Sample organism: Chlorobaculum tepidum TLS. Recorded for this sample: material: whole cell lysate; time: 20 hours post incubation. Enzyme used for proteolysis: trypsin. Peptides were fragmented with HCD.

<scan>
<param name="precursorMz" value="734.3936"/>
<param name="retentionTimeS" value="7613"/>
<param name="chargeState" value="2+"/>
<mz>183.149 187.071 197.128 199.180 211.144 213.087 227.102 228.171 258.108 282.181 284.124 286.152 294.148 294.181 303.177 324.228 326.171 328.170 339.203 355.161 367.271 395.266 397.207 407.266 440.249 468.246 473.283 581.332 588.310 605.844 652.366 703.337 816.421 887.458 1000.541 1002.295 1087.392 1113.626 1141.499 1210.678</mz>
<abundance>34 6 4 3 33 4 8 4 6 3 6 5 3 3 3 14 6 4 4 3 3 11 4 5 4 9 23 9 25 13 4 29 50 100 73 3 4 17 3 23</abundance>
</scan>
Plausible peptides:
- AGEPLLALDDAVQR | 0.99
Modifications: none
Precursor mass error: -0.2 ppm
Intensity explained: 90%
Backbone bonds with an ion: 9 of 13
Source protein: ABC-type export system, membrane fusion protein (CT0553, Q8KEX9)
Residues: 85-98
Precursor neutral mass: 1466.773 Da
Order taken from the database: A1-E3, A11-V12, Q13-R14
Peak assignments: 303.177 y_2 +QR; 473.283 y_4 +AV; 588.310 y_5 +D; 703.337 y_6 +D; 816.421 y_7 +L; 887.458 y_8 +A; 1000.541 y_9 +L; 1113.626 y_10 +L; 1210.678 y_11 +P; 605.844 y_11^2; 258.108 b_3 +AGE; 355.161 b_4 +P; 468.246 b_5 +L; 581.332 b_6 +L; 652.366 b_7 +A; 286.152 y_2-NH3; 440.249 a_5; 183.149 int(PL-CO); 187.071 int(GE); 211.144 int(PL); 227.102 int(EP); 284.124 int(GEP); 324.228 int(PLL); 395.266 int(PLLA); 397.207 int(GEPL)